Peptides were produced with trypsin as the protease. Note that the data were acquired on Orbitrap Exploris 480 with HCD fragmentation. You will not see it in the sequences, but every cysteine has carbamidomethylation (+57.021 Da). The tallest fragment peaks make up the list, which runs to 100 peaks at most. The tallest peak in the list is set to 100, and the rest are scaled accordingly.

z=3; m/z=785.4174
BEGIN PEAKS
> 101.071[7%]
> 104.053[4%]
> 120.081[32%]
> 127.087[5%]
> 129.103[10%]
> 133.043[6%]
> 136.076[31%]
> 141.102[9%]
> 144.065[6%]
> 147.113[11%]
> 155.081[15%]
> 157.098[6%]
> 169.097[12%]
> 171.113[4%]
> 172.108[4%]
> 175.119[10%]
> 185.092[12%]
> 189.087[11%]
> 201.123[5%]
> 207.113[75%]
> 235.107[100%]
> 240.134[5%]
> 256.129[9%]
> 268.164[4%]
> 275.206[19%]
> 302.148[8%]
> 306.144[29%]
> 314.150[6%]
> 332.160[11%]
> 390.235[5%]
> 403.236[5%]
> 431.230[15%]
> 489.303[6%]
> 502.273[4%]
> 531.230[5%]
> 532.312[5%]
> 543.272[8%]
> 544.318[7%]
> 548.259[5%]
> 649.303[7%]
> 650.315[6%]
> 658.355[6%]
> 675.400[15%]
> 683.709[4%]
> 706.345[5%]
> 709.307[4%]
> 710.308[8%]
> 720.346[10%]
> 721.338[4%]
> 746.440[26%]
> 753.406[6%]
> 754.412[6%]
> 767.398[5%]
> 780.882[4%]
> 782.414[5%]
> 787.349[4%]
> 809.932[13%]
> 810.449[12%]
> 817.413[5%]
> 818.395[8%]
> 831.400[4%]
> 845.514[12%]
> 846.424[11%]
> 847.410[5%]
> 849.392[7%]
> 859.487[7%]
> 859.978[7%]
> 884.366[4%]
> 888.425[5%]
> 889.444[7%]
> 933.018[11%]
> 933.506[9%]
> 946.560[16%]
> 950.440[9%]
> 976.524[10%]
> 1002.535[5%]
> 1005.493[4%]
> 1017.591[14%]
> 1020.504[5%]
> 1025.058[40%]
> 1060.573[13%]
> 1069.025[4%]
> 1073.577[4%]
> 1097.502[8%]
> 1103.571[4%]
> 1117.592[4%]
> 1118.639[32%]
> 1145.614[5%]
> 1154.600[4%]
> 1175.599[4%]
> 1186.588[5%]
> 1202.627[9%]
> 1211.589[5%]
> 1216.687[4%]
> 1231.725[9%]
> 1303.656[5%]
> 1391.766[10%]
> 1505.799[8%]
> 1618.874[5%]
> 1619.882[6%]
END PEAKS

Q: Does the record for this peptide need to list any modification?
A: No reportable modification.

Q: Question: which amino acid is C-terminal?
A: Lysine (K)

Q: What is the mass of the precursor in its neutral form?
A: With 1.00728 as the proton mass, (m/z − 1.00728) × 3 = 2353.230 Da.

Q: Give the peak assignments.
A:
147.113	y1
275.206	y2
390.235	y3
489.303	y4
675.400	y6
746.440	y7
845.514	y8
946.560	y9
1017.591	y10
1118.639	y11
1231.725	y12
1391.766	y13
1505.799	y14
753.406	y14 2+
1618.874	y15
809.932	y15 2+
859.487	y16 2+
933.018	y17 2+
976.524	y18 2+
1025.058	y19 2+
683.709	y19 3+
1060.573	y20 2+
235.107	b2
306.144	b3
129.103	y1-H2O
207.113	a2
141.102	int AP-CO
157.098	int PS-CO
169.097	int AP
171.113	int VA
185.092	int PS
201.123	int TV
256.129	int APS
332.160	int YAP
431.230	int PSFV
658.355	int PSFVLN
120.081	immonium F
133.043	immonium C(cam)
136.076	immonium Y
1619.882	y15 isotope

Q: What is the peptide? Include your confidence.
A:
1) AYAPSFVLNCLTATVASVVDKK	firm, 99%